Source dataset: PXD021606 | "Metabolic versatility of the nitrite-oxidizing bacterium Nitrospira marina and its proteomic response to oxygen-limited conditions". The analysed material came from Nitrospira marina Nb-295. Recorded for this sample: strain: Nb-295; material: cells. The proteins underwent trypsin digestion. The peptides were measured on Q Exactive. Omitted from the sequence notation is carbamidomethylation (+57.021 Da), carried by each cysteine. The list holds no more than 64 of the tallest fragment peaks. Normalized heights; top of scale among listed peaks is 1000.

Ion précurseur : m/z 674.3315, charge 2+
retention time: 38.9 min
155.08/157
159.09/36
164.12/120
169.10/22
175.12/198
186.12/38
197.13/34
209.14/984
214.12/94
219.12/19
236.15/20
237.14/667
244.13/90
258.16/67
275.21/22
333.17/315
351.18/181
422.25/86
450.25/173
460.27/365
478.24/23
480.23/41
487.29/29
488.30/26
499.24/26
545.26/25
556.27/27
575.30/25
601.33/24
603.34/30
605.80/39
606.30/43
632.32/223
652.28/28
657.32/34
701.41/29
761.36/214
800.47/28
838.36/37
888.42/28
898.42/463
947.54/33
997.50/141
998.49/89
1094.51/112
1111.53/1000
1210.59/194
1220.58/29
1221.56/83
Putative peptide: HVNVHEGDWVR (0.99)
Calculated monoisotopic mass: 1346.6480 Da | Precursor mass error: +0.3 ppm
Labelled peaks:
- 1111.53: y9
- 209.14: a2
- 237.14: b2
- 898.42: y7
- 460.27: y3
- 333.17: b3-H2O
- 632.32: y5
- 761.36: y6
- 175.12: y1
- 1210.59: y10
- 351.18: b3
- 450.25: b4
- 997.50: y8
- 1094.51: y9-NH3
- 214.12: int VN
- 422.25: a4
- 606.30: y10++ isotope
- 605.80: y10++
- 186.12: int VN-CO
- 159.09: Imm-W
- 556.27: y9++
- 499.24: y8++
- 575.30: y4
- 219.12: b2-H2O